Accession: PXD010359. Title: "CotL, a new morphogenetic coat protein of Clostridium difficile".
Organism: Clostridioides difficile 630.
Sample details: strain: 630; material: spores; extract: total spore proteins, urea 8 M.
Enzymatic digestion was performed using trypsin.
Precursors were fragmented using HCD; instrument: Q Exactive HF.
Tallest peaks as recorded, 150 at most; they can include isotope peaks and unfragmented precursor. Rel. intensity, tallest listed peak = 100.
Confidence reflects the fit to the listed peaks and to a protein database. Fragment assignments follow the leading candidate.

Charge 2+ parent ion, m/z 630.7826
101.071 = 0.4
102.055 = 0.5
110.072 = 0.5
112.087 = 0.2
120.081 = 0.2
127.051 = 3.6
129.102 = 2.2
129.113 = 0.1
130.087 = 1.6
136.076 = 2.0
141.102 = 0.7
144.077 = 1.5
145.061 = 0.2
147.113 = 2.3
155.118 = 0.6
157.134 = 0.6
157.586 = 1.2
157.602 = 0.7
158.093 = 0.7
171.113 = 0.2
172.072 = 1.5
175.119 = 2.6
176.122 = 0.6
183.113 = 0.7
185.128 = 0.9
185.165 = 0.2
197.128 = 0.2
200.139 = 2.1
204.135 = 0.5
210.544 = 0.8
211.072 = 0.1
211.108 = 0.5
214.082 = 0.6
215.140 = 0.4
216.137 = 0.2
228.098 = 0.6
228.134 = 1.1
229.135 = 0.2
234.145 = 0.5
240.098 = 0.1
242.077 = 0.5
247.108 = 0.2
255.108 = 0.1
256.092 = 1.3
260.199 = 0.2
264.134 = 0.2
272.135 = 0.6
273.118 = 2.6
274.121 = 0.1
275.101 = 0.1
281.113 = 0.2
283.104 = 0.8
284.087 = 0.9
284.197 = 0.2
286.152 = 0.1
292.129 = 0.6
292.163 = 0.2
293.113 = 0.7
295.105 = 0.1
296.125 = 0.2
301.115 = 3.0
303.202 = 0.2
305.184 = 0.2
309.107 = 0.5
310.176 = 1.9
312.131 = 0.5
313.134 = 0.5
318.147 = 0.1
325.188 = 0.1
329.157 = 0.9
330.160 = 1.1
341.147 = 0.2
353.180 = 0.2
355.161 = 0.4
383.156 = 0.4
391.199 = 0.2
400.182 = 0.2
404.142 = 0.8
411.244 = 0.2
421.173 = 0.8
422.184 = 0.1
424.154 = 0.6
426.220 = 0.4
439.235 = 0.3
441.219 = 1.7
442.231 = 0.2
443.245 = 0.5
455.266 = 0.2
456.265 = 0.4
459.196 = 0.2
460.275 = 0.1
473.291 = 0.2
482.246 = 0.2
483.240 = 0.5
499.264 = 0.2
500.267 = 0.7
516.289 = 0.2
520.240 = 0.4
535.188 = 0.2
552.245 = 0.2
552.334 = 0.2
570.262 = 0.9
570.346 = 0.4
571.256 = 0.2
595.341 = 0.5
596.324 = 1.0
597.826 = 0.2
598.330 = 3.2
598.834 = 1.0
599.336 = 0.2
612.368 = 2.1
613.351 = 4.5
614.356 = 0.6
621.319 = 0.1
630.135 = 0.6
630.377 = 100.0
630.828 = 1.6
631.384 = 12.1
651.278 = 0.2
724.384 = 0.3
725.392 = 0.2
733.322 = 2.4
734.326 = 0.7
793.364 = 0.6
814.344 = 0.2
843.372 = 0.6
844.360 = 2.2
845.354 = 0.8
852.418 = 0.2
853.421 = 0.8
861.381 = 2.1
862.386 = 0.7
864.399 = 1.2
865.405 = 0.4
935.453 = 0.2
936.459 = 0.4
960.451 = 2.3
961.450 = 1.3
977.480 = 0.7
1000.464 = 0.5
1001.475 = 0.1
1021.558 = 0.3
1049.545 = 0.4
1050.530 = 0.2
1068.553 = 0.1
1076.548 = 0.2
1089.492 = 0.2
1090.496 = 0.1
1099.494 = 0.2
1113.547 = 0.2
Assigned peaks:
- 147.113: y(1)
- 310.176: y(2)
- 441.219: y(3)
- 570.262: y(4)
- 733.322: y(5)
- 861.381: y(6)
- 960.451: y(7)
- 1089.492: y(8)
- 172.072: b(1)
- 301.115: b(2)
- 400.182: b(3)
- 129.102: y(1)-H2O
- 130.087: y(1)-NH3
- 552.245: y(4)-H2O
- 843.372: y(6)-H2O
- 844.360: y(6)-NH3
- 283.104: b(2)-H2O
- 284.087: b(2)-NH3
- 383.156: b(3)-NH3
- 144.077: a(1)
- 273.118: a(2)
- 391.199: internal VQY
- 421.173: internal QYE
- 424.154: internal YEM
- 520.240: internal EVQY
- 101.071: imm Q
- 102.055: imm E
- 136.076: imm Y
- 274.121: a(2) M+1
- 734.326: y(5) M+1
- 862.386: y(6) M+1
- 961.450: y(7) M+1
- 1090.496: y(8) M+1
Interpretation: (+57.02)-NEVQYEMYK
How sure: 0.75
Other possibilities: NE(+57.02)VQYEMYK (prob. 0.10)
The peaks do not settle the modification site.